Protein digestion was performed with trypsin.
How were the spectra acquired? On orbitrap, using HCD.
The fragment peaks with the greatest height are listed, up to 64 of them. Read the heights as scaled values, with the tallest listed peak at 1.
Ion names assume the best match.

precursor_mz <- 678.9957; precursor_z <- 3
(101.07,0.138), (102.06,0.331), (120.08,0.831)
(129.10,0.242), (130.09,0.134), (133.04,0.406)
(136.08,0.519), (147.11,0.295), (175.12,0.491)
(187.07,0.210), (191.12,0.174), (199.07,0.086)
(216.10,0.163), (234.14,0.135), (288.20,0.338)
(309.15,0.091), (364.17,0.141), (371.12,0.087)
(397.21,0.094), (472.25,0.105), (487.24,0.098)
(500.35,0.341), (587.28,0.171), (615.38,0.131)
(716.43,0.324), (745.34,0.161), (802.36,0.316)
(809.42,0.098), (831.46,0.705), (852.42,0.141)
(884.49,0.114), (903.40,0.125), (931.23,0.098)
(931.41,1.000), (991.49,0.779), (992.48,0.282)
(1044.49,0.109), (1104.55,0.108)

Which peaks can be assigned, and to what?
imm. E = 102.06, imm. C(cam) = 133.04, y1 = 175.12, int GE = 187.07, int GTG = 216.10, y2 = 288.20, b7-H2O^2+ = 364.17, b4 = 472.25, y8-H2O^2+ = 487.24, y4 = 500.35, b5 = 587.28, y5 = 615.38, y6 = 716.43, b7 = 745.34, b8 = 802.36, y7 = 831.46, b9 = 931.41, y8 = 991.49, b10 = 1044.49

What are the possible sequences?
{"RSVEDGTGELC[+57.0215]DTDLVLR": "high, 99%"}